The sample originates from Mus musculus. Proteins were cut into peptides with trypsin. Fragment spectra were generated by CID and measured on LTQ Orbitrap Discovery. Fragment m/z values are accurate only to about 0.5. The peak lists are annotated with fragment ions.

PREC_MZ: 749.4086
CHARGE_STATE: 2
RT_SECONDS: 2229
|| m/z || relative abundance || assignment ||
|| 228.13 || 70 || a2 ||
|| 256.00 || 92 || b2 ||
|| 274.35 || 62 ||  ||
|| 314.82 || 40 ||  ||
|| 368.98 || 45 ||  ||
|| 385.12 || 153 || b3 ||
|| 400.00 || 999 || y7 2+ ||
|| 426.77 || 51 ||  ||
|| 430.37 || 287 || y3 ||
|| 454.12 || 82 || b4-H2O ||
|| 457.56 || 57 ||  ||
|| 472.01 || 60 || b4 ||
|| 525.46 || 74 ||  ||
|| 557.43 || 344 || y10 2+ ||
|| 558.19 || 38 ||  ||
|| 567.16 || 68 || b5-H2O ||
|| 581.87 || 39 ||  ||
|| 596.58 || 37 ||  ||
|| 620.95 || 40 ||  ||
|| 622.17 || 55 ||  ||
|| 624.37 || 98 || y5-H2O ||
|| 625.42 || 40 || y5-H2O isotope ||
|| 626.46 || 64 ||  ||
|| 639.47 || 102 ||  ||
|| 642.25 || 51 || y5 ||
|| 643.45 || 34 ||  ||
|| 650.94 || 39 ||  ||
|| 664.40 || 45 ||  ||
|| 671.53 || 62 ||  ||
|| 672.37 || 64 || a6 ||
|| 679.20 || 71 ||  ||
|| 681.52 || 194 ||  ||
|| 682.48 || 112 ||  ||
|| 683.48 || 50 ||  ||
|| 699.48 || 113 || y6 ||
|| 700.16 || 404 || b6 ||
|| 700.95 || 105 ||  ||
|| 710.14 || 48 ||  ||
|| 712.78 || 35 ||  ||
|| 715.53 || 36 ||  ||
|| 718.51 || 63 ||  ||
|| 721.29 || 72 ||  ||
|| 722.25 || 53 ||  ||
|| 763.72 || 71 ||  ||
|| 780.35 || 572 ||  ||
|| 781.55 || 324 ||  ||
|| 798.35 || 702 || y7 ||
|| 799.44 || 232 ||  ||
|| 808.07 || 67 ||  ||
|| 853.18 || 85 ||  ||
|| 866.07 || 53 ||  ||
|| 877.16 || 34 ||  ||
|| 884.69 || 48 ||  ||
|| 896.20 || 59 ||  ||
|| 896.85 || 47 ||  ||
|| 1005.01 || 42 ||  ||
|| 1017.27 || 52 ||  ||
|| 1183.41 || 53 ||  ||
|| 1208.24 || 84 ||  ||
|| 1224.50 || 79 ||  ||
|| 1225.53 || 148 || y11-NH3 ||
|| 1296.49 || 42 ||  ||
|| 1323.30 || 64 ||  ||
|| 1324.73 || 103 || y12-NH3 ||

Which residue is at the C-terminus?
Arginine, written R.

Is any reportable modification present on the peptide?
Yes, namely carbamidomethylation on the N-terminus.

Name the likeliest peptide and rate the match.
(cam)-VVESLDVGPDRVR
Reliability: 90%

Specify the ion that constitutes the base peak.
m/z 400.00 is y7 2+: the last 7 residues (VGPDRVR), charge 2+.